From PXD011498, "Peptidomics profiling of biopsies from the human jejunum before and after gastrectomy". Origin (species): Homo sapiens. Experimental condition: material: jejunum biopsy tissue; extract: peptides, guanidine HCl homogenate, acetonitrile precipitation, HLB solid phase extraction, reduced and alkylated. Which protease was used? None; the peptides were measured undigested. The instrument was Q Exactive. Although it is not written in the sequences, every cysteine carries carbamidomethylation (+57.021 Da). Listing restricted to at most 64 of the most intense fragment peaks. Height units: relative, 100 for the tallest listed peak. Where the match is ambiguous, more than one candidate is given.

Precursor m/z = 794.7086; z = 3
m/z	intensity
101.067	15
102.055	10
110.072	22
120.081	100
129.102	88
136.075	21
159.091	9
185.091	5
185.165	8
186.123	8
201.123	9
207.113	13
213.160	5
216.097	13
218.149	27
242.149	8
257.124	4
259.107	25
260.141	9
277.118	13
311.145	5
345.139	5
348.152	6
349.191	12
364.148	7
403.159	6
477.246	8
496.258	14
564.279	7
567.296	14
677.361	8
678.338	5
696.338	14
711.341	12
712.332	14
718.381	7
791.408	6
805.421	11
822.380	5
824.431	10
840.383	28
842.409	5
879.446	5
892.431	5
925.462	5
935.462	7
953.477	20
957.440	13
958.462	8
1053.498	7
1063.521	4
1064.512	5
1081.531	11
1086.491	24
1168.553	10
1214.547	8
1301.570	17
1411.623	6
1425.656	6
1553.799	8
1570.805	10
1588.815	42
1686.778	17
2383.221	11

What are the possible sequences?
[+42.0106]-SFSGKYQLQSQENFEAFMKA
Chance of being right: 99%

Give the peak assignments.
a1 = 102.055 | imm. F = 120.081 | imm. Y = 136.075 | internal-GK = 186.123 | y2-17 = 201.123 | internal-QS = 216.097 | y2 = 218.149 | internal-QL = 242.149 | b2-18 = 259.107 | internal-MK = 260.141 | b2 = 277.118 | internal-SQE = 345.139 | b6-17(2+) = 348.152 | y3 = 349.191 | b3 = 364.148 | b4-18 = 403.159 | b8(2+) = 477.246 | y4 = 496.258 | y5 = 567.296 | y6-18 = 678.338 | y6 = 696.338 | b6 = 712.332 | b7-18 = 822.380 | b7 = 840.383 | b8-18 = 935.462 | b8 = 953.477 | y8 = 957.440 | y18(2+) = 1053.498 | b9-18 = 1063.521 | b9-17 = 1064.512 | b9 = 1081.531 | y9 = 1086.491 | b10 = 1168.553 | y10 = 1214.547 | y11 = 1301.570 | y12-18 = 1411.623 | b12 = 1425.656 | b14 = 1686.778

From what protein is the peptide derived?
Fatty acid-binding protein, liver (FABP1, P07148), residues 2 to 21.

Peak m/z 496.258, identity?
mz=496.258; ion=y4; description=the last 4 residues (FMKA), charge 1+